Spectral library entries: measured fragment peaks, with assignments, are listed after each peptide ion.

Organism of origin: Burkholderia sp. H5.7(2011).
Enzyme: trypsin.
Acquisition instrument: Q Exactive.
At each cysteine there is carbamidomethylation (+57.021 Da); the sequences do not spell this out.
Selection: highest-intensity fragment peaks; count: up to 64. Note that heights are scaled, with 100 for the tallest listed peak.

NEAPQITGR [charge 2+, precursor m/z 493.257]
70.066, 19 "Imm-P"
72.081, 9
84.045, 5 "Imm-E-18"
84.081, 43
86.097, 77 "Imm-L/I"
87.056, 4 "a1"
88.040, 7
102.055, 7 "Imm-E"
129.103, 100
130.087, 11
141.102, 7
147.113, 19
169.098, 8
175.120, 10 "y1"
186.124, 13
199.071, 4
204.135, 44
208.781, 4
216.098, 12 "a2"
222.124, 15
223.108, 4
226.083, 7 "b2-18"
226.120, 7
227.067, 4 "b2-17"
239.150, 4
240.134, 42
244.093, 31 "b2"
245.076, 4
256.094, 4
258.145, 4
275.171, 39
298.103, 6 "b3-17"
305.153, 4
315.130, 11 "b3"
325.223, 4
333.190, 5 "y3"
335.207, 15
336.195, 17 "y6^2"
350.211, 42
353.218, 18
358.160, 12
388.255, 17
429.197, 6
446.273, 7 "y4"
450.304, 25
468.248, 10
483.768, 4
499.289, 5
517.298, 15
530.343, 4
531.331, 8
574.331, 5 "y5"
579.278, 4
597.293, 6
602.362, 8
614.320, 4
632.325, 36
671.385, 65 "y6"
682.387, 6
699.415, 45
710.375, 4
742.421, 21 "y7"
745.409, 30
881.446, 5
Estimated confidence: 99%

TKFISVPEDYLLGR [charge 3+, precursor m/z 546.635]
120.081, 19 "Imm-F"
129.102, 29
136.075, 37 "Imm-Y"
158.092, 5 "y1-17"
159.113, 4
173.128, 41
175.118, 17 "y1"
199.107, 36 "internal PE-28"
201.122, 10
212.140, 3 "b2-18"
215.113, 4 "y2-17"
227.102, 33 "internal PE"
230.149, 15 "b2"
232.140, 29 "y2"
233.164, 11 "internal FI-28"
249.159, 4
251.102, 8 "internal DY-28"
261.159, 9 "internal FI"
270.145, 5
279.095, 4 "internal DY"
303.653, 9
328.198, 8 "y3-17"
330.179, 12 "internal FIS-18"
342.129, 40 "internal PED"
345.223, 66 "y3"
348.190, 7 "internal FIS"
359.208, 3 "b3-18"
377.216, 8 "b3"
381.211, 25
402.281, 3
417.247, 4
429.253, 4
446.239, 9
458.307, 57 "y4"
468.265, 3
472.743, 14 "y8-18^2"
477.199, 4
481.749, 70 "y8^2"
490.297, 11 "b4"
504.280, 3
505.190, 4 "internal PEDY"
517.306, 4
528.278, 12
559.316, 4
563.317, 14
577.332, 12 "b5"
603.353, 7
618.272, 3 "internal PEDYL"
621.370, 58 "y5"
630.392, 8
648.401, 7 "a6"
658.390, 15 "b6-18"
676.404, 35 "b6"
736.396, 100 "y6"
777.447, 3
847.429, 19 "y7-18"
848.422, 8
864.484, 10
865.438, 73 "y7"
935.523, 13
944.467, 3
962.490, 58 "y8"
1017.510, 4
1082.584, 9
Estimated confidence: 99%